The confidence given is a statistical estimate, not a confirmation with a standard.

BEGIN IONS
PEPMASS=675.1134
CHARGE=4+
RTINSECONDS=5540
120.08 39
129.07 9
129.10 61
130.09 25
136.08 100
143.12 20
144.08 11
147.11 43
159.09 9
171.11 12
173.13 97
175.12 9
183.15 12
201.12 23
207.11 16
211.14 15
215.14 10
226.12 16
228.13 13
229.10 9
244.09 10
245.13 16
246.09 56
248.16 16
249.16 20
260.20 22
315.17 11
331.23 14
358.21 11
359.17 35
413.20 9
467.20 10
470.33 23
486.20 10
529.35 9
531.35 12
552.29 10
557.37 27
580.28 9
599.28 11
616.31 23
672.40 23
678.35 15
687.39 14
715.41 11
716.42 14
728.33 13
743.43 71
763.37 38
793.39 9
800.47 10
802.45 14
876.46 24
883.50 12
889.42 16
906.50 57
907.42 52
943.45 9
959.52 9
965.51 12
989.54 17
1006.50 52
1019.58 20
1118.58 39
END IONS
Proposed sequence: SINKPFITVLNSQHPYDPDTVALK (prob. 90%)
Mods: none
Molecular formula: C123H193N31O37
Calculated mass: 2696.4174 Da
Explained intensity: 43%
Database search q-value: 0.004
Measured neutral mass: 2696.424 Da
Residues whose order the peaks leave open: S1-I2, K4-F6, T8-H14, P15-D17, P18-D19, T20-V21
Fragment annotation:
| m/z | ion |
|---|---|
| 147.11 | y1 +K |
| 260.20 | y2 +L |
| 331.23 | y3 +A |
| 531.35 | y5 +TV |
| 743.43 | y7 +PD |
| 1118.58 | y10 +PYD |
| 201.12 | b2 +SI |
| 315.17 | b3 +N |
| 687.39 | b6 +KPF |
| 800.47 | b7 +I |
| 129.10 | y1-H2O |
| 130.09 | y1-NH3 |
| 883.50 | b8-H2O |
| 173.13 | a2 |
| 358.21 | int. PFI |
| 413.20 | int. PDTV |
| 467.20 | int. NSQH |
| 120.08 | immonium F |
| 136.08 | immonium Y |

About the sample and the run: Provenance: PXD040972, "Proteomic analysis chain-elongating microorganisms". A chain-elongating enrichment culture dominated by Clostridium kluyveri was grown in batch bioreactors with ethanol as the only substrate (or with added acetate or butyrate) to test whether the catabolic stoichiometry shifts, for example to direct ethanol-to-hexanoate conversion. Whole-cell shotgun proteomics compared biomass from the inoculum with samples taken at the start of later metabolic phases of the ethanol-only batch, each injected in technical replicate. Sample conditions: organism: Clostridium kluyveri-dominated enrichment culture; material: cell pellet; medium: mineral medium. Peptides were generated by digestion with trypsin. Fragmentation: HCD; instrument: Q Exactive.